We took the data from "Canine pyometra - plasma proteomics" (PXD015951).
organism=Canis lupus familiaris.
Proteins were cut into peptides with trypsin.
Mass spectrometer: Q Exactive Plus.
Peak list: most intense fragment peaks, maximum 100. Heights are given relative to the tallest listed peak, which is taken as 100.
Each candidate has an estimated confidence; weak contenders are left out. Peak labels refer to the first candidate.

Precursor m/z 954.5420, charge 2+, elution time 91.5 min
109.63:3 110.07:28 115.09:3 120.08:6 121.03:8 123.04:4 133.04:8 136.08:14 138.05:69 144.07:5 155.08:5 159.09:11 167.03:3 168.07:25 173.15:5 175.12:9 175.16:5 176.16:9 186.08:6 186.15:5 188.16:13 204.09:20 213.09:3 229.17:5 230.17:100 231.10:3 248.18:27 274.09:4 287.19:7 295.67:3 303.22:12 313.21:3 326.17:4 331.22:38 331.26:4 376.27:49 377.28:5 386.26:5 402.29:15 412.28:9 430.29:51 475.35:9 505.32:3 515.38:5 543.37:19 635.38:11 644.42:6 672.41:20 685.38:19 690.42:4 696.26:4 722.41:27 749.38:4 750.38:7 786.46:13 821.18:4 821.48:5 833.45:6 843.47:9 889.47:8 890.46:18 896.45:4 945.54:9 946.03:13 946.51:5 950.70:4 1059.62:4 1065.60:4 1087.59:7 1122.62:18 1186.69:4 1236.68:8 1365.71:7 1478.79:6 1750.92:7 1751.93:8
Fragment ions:
mz,ion
376.27,y1
475.35,y2
635.38,y3
722.41,y4
821.48,y5
1065.60,y7
1122.62,y8
1236.68,y9
1365.71,y10
1478.79,y11
331.22,b1
430.29,b2
543.37,b3
672.41,b4
786.46,b5
843.47,b6
1087.59,b8
1186.69,b9
412.28,b2-H2O
303.22,a1
402.29,a2
515.38,a3
644.42,a4
945.54,precursor-H2O^2+
946.03,precursor-NH3^2+
155.08,int GP
120.08,F immonium
133.04,C(cam) immonium
230.17,intact tag
Peptide call: (+229.16)-TVLENGPFVSC(+57.02)VK(+229.16)
Probability: 0.99
Modified residues: a TMT 6/10/11-plex tag on the N-terminus, carbamidomethylation on C11 and a TMT 6/10/11-plex tag on K13
Molecular formula: C80[13C]8H144N18[15N]2O24S
Mass error: +5.4 ppm
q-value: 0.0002
Order not fixed by the main ion series: P7-F8